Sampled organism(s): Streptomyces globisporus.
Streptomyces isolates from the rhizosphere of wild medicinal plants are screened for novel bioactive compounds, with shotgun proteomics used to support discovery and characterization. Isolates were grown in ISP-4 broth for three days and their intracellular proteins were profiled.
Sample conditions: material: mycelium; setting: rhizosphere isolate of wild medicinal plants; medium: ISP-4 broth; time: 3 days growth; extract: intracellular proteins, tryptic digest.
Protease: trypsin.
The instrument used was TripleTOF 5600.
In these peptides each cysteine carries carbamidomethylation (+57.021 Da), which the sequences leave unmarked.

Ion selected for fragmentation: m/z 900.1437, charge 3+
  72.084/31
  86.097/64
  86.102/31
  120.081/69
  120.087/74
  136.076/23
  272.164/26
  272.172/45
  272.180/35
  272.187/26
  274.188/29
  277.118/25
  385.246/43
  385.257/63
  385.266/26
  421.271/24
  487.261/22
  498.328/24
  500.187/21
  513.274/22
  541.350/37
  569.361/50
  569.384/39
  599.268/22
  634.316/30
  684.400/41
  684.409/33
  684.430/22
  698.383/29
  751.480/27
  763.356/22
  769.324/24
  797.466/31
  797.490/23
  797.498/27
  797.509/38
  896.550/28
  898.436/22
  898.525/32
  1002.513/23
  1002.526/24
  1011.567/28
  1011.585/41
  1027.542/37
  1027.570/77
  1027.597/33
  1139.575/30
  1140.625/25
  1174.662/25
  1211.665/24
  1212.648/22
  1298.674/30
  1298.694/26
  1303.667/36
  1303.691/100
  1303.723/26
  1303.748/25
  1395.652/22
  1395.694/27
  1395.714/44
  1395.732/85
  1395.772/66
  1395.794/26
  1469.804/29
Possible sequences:
* KGEILPLFEFEPSAEDVLDALLPR (0.99)
Molecular formula: C125H196N28O38
Precursor error: -6.4 ppm
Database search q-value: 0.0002
Source protein: ATP synthase gamma chain (atpG, A0ABM9GQ20)
Residues: 208-231
Organism: Streptomyces globisporus
Marked peaks: 1303.691 b11, 1395.732 y13, 1027.570 b9, 120.081 immonium F, 86.097 immonium L/I, 385.257 y3, 272.172 y2, 1011.585 y9, 684.400 y6, 569.384 y5, 898.525 b8, 698.383 y13^2, 896.550 y8, 751.480 b7, 1298.694 y12, 1174.662 b10, 1140.625 y10, 1211.665 y11, 797.490 y7, 599.268 int. PSAEDV